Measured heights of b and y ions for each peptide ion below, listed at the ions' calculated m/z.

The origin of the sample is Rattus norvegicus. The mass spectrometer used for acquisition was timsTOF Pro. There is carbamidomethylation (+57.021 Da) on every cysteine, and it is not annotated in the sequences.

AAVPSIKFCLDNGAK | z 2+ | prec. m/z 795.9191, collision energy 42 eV
[389.214,66] "y4"
[504.241,88] "y5"
[539.319,84] "b6"
[617.325,57] "y6"
[777.356,100] "y7"
[814.482,54] "b8"
[924.424,64] "y8"
[1052.519,48] "y9"
[1202.624,12] "b11"
[1349.688,50] "y12"

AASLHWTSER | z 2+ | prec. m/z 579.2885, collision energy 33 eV
[343.198,72] "b4"
[391.194,88] "y3"
[480.257,71] "b5"
[492.241,88] "y4"
[666.336,100] "b6"
[678.321,63] "y5"
[767.383,69] "b7"
[815.379,73] "y6"
[854.416,50] "b8"
[983.458,63] "b9"
[1015.496,24] "y8"

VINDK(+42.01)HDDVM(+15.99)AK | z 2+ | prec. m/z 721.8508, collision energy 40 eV
[213.160,61] "b2"
[218.150,49] "y2"
[327.203,45] "b3"
[365.185,36] "y3"
[442.230,11] "b4"
[464.254,44] "y4"
[579.281,83] "y5"
[612.335,46] "b5"
[694.308,87] "y6"
[749.394,26] "b6"
[831.367,100] "y7"
[864.421,43] "b7"
[979.448,33] "b8"
[1001.472,72] "y8"
[1078.516,26] "b9"
[1116.499,62] "y9"
[1225.552,22] "b10"
[1230.542,38] "y10"
[1296.589,18] "b11"
[1343.626,6] "y11"

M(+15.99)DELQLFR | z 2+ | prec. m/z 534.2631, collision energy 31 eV
[263.070,64] "b2"
[322.187,88] "y2"
[392.112,73] "b3"
[435.271,14] "y3"
[505.196,23] "b4"
[563.330,100] "y4"
[633.255,25] "b5"
[676.414,90] "y5"
[746.339,38] "b6"
[805.457,51] "y6"
[920.484,85] "y7"

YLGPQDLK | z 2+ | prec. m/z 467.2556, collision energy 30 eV
[260.197,28] "y2"
[277.155,31] "b2"
[334.176,37] "b3"
[375.224,17] "y3"
[503.282,13] "y4"
[600.335,34] "y5"
[657.357,100] "y6"
[770.441,45] "y7"